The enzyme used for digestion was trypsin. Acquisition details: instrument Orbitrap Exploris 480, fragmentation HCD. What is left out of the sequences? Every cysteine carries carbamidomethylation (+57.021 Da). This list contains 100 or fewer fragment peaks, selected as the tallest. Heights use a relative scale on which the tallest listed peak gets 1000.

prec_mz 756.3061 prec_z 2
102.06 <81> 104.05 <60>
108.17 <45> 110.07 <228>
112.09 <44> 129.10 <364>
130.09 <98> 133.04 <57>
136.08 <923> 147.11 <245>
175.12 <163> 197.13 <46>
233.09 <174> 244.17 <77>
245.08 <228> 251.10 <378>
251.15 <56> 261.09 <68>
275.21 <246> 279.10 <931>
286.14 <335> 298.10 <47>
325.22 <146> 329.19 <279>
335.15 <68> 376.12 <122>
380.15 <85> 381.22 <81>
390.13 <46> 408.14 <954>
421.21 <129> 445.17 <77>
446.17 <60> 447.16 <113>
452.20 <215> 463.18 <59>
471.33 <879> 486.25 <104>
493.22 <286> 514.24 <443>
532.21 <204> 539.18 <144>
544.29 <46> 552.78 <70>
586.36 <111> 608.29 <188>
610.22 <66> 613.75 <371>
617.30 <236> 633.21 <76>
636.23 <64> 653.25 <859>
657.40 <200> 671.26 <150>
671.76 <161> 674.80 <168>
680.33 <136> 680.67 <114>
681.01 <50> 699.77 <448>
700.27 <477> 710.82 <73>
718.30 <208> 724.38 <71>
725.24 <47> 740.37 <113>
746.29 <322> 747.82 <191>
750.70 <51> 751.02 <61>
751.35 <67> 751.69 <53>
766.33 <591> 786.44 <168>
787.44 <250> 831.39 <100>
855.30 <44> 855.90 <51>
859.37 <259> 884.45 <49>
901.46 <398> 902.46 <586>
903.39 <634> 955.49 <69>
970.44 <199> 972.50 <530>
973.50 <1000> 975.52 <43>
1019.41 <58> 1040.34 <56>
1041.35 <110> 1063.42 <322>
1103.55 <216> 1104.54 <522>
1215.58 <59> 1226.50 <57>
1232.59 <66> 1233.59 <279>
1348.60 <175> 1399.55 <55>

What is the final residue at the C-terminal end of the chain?
Arginine [R].

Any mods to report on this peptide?
No modification to report.

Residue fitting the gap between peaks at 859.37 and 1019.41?
The residue mass of cysteine (C) with carbamidomethylation is 160.03, which matches the gap of 160.04.

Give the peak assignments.
y1 175.12
y2 335.15
y4 493.22
y5 653.25
y6 766.33
y7 903.39
y7++ 452.20
y8 1063.42
y8++ 532.21
y9 1226.50
y9++ 613.75
y10++ 671.26
y11++ 699.77
b3 286.14
b6 746.29
b7 859.37
b8 1019.41
y5-NH3 636.23
a6 718.30
a7 831.39
imm(H) 110.07
imm(R-NH3) 112.09
imm(C(cam)) 133.04
imm(Y) 136.08
y10++ iso1 671.76
y11++ iso1 700.27

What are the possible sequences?
* IGDYCHICGTCR | 0.90
Another precursor seems to contribute: YDEMADEADPVKK, 2+, precursor 755.84. Ions: y1 147.11, y2 275.21, b2 279.10, b3 408.14, y4 471.33, b4 539.18, y5 586.36, b5 610.22, y6 657.40, b6 725.24, y7 786.44, y8 901.46, y9 972.50, y10 1103.55